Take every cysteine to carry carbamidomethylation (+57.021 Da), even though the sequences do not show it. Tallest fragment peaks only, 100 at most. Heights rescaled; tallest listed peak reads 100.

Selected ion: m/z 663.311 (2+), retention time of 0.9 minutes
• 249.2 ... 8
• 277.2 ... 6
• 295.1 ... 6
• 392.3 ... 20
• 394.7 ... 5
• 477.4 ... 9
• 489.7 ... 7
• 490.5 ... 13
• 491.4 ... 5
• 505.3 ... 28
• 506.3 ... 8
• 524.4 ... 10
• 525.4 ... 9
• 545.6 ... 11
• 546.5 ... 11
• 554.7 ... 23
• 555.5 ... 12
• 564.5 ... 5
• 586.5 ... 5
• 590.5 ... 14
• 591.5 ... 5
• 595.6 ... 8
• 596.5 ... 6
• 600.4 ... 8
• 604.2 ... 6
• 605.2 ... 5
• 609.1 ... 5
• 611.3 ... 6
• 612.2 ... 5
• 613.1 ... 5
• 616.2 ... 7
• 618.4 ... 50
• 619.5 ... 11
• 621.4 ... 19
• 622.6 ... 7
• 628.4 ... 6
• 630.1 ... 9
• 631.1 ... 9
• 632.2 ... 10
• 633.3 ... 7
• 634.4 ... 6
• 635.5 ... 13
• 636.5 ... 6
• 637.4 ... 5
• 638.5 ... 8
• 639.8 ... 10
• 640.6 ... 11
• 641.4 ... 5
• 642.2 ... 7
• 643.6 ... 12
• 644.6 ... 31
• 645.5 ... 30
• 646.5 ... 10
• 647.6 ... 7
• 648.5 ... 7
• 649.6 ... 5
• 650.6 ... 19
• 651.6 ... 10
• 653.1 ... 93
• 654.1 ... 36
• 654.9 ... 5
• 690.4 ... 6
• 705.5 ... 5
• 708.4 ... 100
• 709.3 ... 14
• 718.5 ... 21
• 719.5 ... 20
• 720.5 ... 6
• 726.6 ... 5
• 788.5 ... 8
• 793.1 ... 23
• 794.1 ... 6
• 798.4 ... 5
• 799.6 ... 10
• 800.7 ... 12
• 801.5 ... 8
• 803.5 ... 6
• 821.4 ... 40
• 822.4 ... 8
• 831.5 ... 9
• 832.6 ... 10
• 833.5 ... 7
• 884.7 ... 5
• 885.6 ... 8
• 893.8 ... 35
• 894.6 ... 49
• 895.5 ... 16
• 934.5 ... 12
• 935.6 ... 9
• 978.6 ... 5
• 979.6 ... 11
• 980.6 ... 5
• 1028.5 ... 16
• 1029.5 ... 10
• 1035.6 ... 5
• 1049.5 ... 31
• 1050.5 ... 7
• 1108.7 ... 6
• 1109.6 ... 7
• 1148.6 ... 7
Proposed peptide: YLDLISN[Deamidated]DESR (prob. 0.95)
Mods: deamidation on N7; Backbone bonds with an ion: 6 of 10; Stretches of unproven order: Y1-L2, D8-R11
Peak identities: 249.2: a2; 277.2: b2; 392.3: b3; 477.4: a4; 505.3: b4; 506.3: y4; 600.4: b5-H2O; 604.2: y5-NH3; 618.4: b5; 619.5: b5 13C; 621.4: y5; 622.6: y5 13C; 690.4: y6-H2O; 705.5: b6; 708.4: y6; 709.3: y6 13C; 821.4: y7; 822.4: y7 13C; 934.5: y8; 935.6: y8 13C; 1049.5: y9; 1050.5: y9 13C

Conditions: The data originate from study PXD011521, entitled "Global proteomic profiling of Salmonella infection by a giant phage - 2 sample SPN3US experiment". The digestion used trypsin. The instrument used was LTQ Orbitrap Velos. Low-resolution MS/MS; allow 0.5 m/z on fragment masses.